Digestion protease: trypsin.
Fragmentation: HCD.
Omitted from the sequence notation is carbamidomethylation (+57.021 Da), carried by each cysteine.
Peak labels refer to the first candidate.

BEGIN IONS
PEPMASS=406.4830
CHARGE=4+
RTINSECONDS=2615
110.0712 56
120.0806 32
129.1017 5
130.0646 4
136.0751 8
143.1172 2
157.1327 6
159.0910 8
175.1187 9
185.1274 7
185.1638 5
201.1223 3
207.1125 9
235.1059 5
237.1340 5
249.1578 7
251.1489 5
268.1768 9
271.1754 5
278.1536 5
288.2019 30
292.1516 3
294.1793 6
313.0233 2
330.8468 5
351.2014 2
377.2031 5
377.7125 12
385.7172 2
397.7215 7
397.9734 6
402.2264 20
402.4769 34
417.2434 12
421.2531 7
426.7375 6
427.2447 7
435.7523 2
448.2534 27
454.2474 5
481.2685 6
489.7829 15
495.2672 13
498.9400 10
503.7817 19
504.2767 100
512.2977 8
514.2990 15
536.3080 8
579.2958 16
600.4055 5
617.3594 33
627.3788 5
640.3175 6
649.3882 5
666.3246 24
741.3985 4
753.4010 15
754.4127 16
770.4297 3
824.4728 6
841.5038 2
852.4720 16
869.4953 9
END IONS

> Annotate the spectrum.
504.2767 is y4+, 110.0712 is immonium H, 402.4769 is parent-NH3++++ M+1, 617.3594 is y5+, 288.2019 is y2+, 402.2264 is parent-NH3++++, 503.7817 is b8++, 754.4127 is y6+, 852.4720 is b7-NH3+, 753.4010 is b6-NH3+, 495.2672 is b8-NH3++, 417.2434 is y3+, 377.7125 is y6++, 498.9400 is y12+++, 869.4953 is b7+, 268.1768 is b2-NH3+, 175.1187 is y1+, 159.0910 is immonium W, 512.2977 is y9++, 427.2447 is y7++, 640.3175 is b5-NH3+, 426.7375 is b7-NH3++, 271.1754 is y2-NH3+, 377.2031 is b6-NH3++, 454.2474 is b3-NH3+, 251.1489 is int. HI, 237.1340 is int. VH, 201.1223 is int. IS, 770.4297 is b6+, 292.1516 is b4-NH3++, 841.5038 is a7+, 385.7172 is b6++

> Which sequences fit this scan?
* KRWEGLVHISELR (0.99)